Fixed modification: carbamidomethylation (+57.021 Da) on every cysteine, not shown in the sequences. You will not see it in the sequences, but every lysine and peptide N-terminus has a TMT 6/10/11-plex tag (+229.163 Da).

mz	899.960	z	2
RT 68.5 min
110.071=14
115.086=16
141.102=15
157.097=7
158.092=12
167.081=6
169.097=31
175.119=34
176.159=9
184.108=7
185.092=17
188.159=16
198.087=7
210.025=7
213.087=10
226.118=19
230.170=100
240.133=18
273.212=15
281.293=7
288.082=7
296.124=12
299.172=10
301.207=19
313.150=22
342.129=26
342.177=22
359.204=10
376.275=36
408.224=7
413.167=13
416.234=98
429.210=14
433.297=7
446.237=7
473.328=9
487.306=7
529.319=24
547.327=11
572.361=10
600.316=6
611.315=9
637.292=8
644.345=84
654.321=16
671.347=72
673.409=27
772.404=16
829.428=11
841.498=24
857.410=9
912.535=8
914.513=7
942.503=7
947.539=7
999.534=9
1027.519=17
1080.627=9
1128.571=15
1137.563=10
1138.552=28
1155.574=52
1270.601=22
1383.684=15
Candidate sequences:
* ADLN[Deamidated]QGIGEPQSPSR, 99%
Formula: C72[13C]4H124N21[15N]O28
Theoretical neutral mass: 1797.9060 Da
Bond coverage: 12 of 14
Protein match: EF-hand domain-containing protein D2 (EFHD2, Q96C19)
Location: 63-77
Taxon: Homo sapiens
Precursor neutral mass: 1797.905 Da
Order not fixed by the main ion series: P10-Q11, P13-S14
Assignments: int SP-CO = 157.10 | y1-NH3 = 158.09 | int SP-H2O = 167.08 | y1 = 175.12 | int SP = 185.09 | int PQ = 226.12 | intact tag = 230.17 | a1 = 273.21 | int QGI = 299.17 | b1 = 301.21 | int PQS = 313.15 | y3-NH3 = 342.18 | y3 = 359.20 | b2 = 416.23 | y8++ = 429.21 | y4 = 446.24 | b3 = 529.32 | b4 = 644.35 | y6-NH3 = 654.32 | y6 = 671.35 | b5 = 772.40 | b6 = 829.43 | y8 = 857.41 | a7 = 914.51 | b7 = 942.50 | b8 = 999.53 | y10 = 1027.52 | b9 = 1128.57 | y11-H2O = 1137.56 | y11-NH3 = 1138.55 | y11 = 1155.57 | y12 = 1270.60 | y13 = 1383.68

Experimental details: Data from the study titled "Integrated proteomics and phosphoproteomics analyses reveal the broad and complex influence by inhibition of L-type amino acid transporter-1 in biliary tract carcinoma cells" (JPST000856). Origin (species): Homo sapiens. Sample details: strain: KKU-100; material: biliary tract cancer cells; extract: whole proteome. The protease here was trypsin. Mass spectrometer used: Q Exactive.